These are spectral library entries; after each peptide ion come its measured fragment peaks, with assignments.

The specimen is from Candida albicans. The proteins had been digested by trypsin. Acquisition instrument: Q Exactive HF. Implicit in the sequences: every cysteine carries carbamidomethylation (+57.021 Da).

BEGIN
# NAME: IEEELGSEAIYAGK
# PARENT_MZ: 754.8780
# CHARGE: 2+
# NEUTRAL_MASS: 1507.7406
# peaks
(120.081,3.05%)
(129.055,2.19%)
(129.102,21.01%) <y1-H2O>
(136.076,3.89%) <imm(Y)>
(147.113,5.35%) <y1>
(174.160,17.08%)
(186.124,2.20%) <y2-H2O>
(197.129,2.34%)
(204.134,15.92%) <y2>
(213.087,2.80%)
(215.139,46.44%) <a2>
(231.098,5.52%) <EE-CO internal>
(241.082,12.21%) <EE-H2O internal>
(243.134,65.38%) <b2>
(259.092,22.17%) <EE internal>
(275.171,22.67%) <y3>
(326.171,2.61%)
(345.140,3.92%) <GSEA internal>
(354.166,8.44%) <b3-H2O>
(370.124,9.93%) <EEE-H2O internal>
(372.176,25.59%) <b3>
(388.135,15.78%) <EEE internal>
(397.220,2.36%)
(411.187,2.60%)
(437.203,2.97%)
(438.234,42.02%) <y4>
(455.214,2.87%)
(458.223,5.81%)
(465.198,2.31%)
(473.224,6.54%) <a4>
(483.210,5.38%) <b4-H2O>
(501.219,24.60%) <b4>
(551.318,10.72%) <y5>
(586.307,5.73%) <a5>
(596.296,2.40%) <b5-H2O>
(603.278,2.77%)
(614.302,4.86%) <b5>
(621.288,2.89%)
(622.354,12.43%) <y6>
(627.260,2.20%)
(657.360,2.15%)
(664.332,2.25%)
(671.326,2.30%) <b6>
(674.355,5.78%)
(675.369,62.89%)
(679.387,3.43%)
(682.345,2.63%)
(692.324,3.34%)
(700.346,2.34%)
(706.344,2.62%)
(716.308,2.82%)
(751.397,10.68%) <y7>
(838.428,19.23%) <y8>
(877.438,4.92%) <y9-H2O>
(895.451,100.00%) <y9>
(940.423,2.25%) <b9-H2O>
(958.440,3.27%) <b9>
(1008.535,35.01%) <y10>
(1119.565,3.80%) <y11-H2O>
(1137.576,20.98%) <y11>
(1248.609,5.51%) <y12-H2O>
(1266.619,37.28%) <y12>
(1377.652,2.90%) <y13-H2O>
(1395.657,6.13%) <y13>
END
Estimated confidence: 0.99

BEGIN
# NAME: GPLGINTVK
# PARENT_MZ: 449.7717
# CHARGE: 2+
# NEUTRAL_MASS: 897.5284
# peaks
(120.081,7.21%)
(127.087,55.52%) <a2>
(129.102,16.63%) <y1-H2O>
(130.086,5.80%) <y1-NH3>
(136.076,9.34%)
(143.118,8.02%) <LG-CO internal>
(147.113,9.96%) <y1>
(152.070,3.43%)
(155.081,64.50%) <b2>
(167.034,2.98%)
(171.113,5.21%) <LG internal>
(173.128,18.64%) <TV-CO internal>
(174.160,3.69%)
(175.119,4.13%)
(183.149,6.84%)
(199.180,3.13%)
(201.123,3.85%) <TV internal>
(208.953,3.97%)
(210.950,6.16%)
(216.098,3.46%) <NT internal>
(237.123,3.62%)
(240.170,6.85%) <a3>
(243.134,3.39%)
(246.181,4.28%) <y2>
(268.165,7.75%) <b3>
(270.181,2.90%)
(272.172,4.46%)
(279.158,2.68%)
(283.143,4.18%)
(297.156,3.06%)
(320.919,3.85%)
(322.916,4.35%)
(325.187,3.49%) <b4>
(347.228,6.34%) <y3>
(361.025,4.30%)
(363.022,3.34%)
(368.192,6.20%)
(386.203,7.87%) <GINT internal>
(400.229,14.00%)
(410.275,3.08%)
(418.730,8.20%)
(421.260,17.47%) <y8++>
(431.739,2.75%)
(432.884,3.45%)
(441.259,3.70%) <precursor-NH3++>
(441.737,4.86%)
(461.271,15.11%) <y4>
(464.261,5.54%)
(467.260,7.36%)
(485.271,3.95%)
(499.298,9.78%)
(518.294,5.15%)
(574.354,10.97%) <y5>
(580.343,3.65%)
(613.366,4.06%) <y6-H2O>
(627.324,2.69%)
(628.340,14.43%)
(631.376,100.00%) <y6>
(697.351,10.60%)
(726.449,2.77%) <y7-H2O>
(728.370,7.53%)
(741.424,2.99%)
(744.460,66.65%) <y7>
(798.445,17.40%)
END
Estimated confidence: 0.99

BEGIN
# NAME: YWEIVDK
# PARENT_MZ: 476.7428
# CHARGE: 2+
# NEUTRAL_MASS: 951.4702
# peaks
(120.081,17.40%)
(129.102,25.15%) <y1-H2O>
(130.065,8.68%)
(130.086,6.27%) <y1-NH3>
(132.081,6.56%)
(136.075,100.00%) <imm(Y)>
(147.112,16.26%) <y1>
(159.091,15.20%) <imm(W)>
(164.110,9.09%)
(170.060,4.25%)
(171.149,3.20%)
(173.128,4.05%)
(175.119,7.23%)
(183.149,7.46%)
(185.164,12.18%)
(187.086,9.50%)
(187.107,6.76%) <VD-CO internal>
(191.081,53.17%)
(197.128,3.26%)
(201.123,3.83%)
(215.102,6.03%) <VD internal>
(215.138,8.89%) <EI-CO internal>
(226.118,4.34%)
(242.150,4.56%)
(243.133,10.78%) <EI internal>
(244.129,3.72%) <y2-H2O>
(245.113,3.27%) <y2-NH3>
(251.102,3.80%)
(258.155,7.78%)
(262.139,37.45%) <y2>
(272.171,13.77%)
(283.143,5.09%)
(306.217,3.27%)
(310.114,3.21%)
(316.128,13.44%) <WE internal>
(322.154,42.97%) <a2>
(350.149,17.60%) <b2>
(361.207,30.18%) <y3>
(371.228,15.80%)
(386.695,5.54%) <y6-NH3++>
(409.230,8.21%)
(413.039,3.84%)
(429.212,9.14%) <WEI internal>
(438.268,8.07%)
(459.332,5.99%)
(474.291,21.39%) <y4>
(479.192,5.63%) <b3>
(484.743,4.03%)
(541.287,3.93%)
(546.289,5.76%)
(580.319,13.73%)
(585.325,20.86%) <y5-H2O>
(603.333,65.04%) <y5>
(613.311,6.40%)
(644.397,5.07%)
(651.393,7.07%)
(659.373,3.93%)
(670.825,4.35%)
(679.387,7.84%)
(713.396,4.17%)
(741.447,9.84%)
(774.398,5.82%)
(789.412,39.31%) <y6>
(826.458,4.83%)
END
Estimated confidence: 0.99

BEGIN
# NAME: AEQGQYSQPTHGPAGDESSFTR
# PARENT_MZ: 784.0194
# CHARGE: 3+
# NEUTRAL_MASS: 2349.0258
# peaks
(129.055,10.66%)
(129.102,5.24%)
(136.076,10.09%) <imm(Y)>
(155.081,5.47%) <GP internal>
(173.092,32.45%) <a2>
(175.119,9.00%) <y1>
(186.087,6.91%) <QG internal>
(201.087,30.71%) <b2>
(215.091,8.46%)
(240.098,6.62%) <EQ-H2O internal>
(251.112,8.43%)
(258.108,5.57%) <EQ internal>
(296.134,6.12%) <THG internal>
(297.119,29.68%)
(314.145,8.73%) <QGQ internal>
(329.145,19.51%) <b3>
(343.124,9.67%)
(386.167,9.31%) <b4>
(403.192,9.05%)
(432.187,7.45%)
(460.182,7.67%)
(514.224,11.09%) <b5>
(588.239,6.39%)
(597.298,7.77%) <y5>
(614.271,6.14%) <b11++>
(630.781,16.47%) <y12++>
(651.263,12.08%)
(664.287,8.72%)
(677.284,9.84%) <b6>
(703.373,9.82%)
(705.975,9.87%)
(711.318,44.29%)
(717.325,5.96%) <y20+++>
(726.339,19.75%) <y6>
(729.832,83.01%) <y14++>
(744.432,6.75%)
(764.329,5.47%)
(775.839,12.40%)
(778.676,6.20%)
(793.860,5.08%) <y15++>
(828.372,6.95%) <y16-H2O++>
(837.376,75.90%) <y16++>
(841.365,5.70%) <y7>
(859.459,5.63%)
(898.388,12.30%) <y8>
(899.396,13.18%) <y8 iso1>
(910.402,10.99%) <y17-NH3++>
(918.908,100.00%) <y17++>
(974.427,19.34%) <y18-NH3++>
(982.942,10.98%) <y18++>
(983.439,17.44%) <y18++ iso1>
(993.929,6.51%)
(1002.938,8.96%) <y19-NH3++>
(1003.439,13.66%) <y19-NH3++ iso1>
(1011.448,95.45%) <y19++>
(1022.528,6.23%)
(1066.477,32.04%) <y10>
(1066.965,39.48%) <y20-NH3++>
(1075.477,12.58%) <y20++>
(1075.976,28.61%) <y20++ iso1>
(1123.501,45.62%) <y11>
(1227.532,8.29%) <b11>
(1260.569,8.58%)
(1458.655,23.36%) <y14>
END
Estimated confidence: 0.99

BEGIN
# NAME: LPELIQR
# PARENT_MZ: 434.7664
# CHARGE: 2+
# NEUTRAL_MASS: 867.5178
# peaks
(120.081,3.69%)
(129.102,19.35%)
(130.086,4.18%)
(136.076,11.24%)
(143.118,6.73%)
(147.113,6.35%)
(149.023,7.54%)
(157.083,2.54%)
(167.034,1.86%)
(171.112,5.83%)
(171.149,1.85%)
(173.128,7.70%)
(174.160,3.61%)
(175.119,10.08%) <y1>
(183.113,2.01%)
(183.149,8.00%) <a2>
(187.107,1.85%)
(199.107,13.66%) <PE-CO internal>
(201.123,4.02%)
(208.953,9.03%)
(210.950,24.65%)
(211.144,5.18%) <b2>
(212.947,8.33%)
(227.102,17.21%) <PE internal>
(254.149,3.41%)
(255.144,2.95%)
(272.159,1.83%)
(272.173,3.75%)
(286.150,2.47%) <y2-NH3>
(290.174,6.87%)
(303.177,6.49%) <y2>
(320.918,2.33%)
(322.915,7.53%)
(340.186,8.11%) <b3>
(347.196,6.85%)
(352.184,6.43%)
(369.219,4.84%) <y6-H2O++>
(369.713,2.39%) <y6-NH3++>
(373.045,1.82%)
(375.190,4.02%)
(376.244,6.58%)
(378.223,100.00%) <y6++>
(385.255,6.29%)
(399.746,2.77%)
(405.208,2.55%)
(416.260,15.72%) <y3>
(425.213,3.82%)
(453.270,2.74%) <b4>
(492.240,6.65%)
(498.339,22.83%)
(529.345,44.12%) <y4>
(549.261,4.17%)
(597.407,7.26%)
(625.331,4.33%)
(633.287,2.27%)
(640.376,3.71%) <y5-H2O>
(658.387,55.27%) <y5>
(698.454,16.50%)
(703.360,5.54%)
(743.438,6.30%)
(751.481,1.98%)
(755.439,36.79%) <y6>
(769.492,7.29%)
(874.534,2.72%)
END
Estimated confidence: 0.99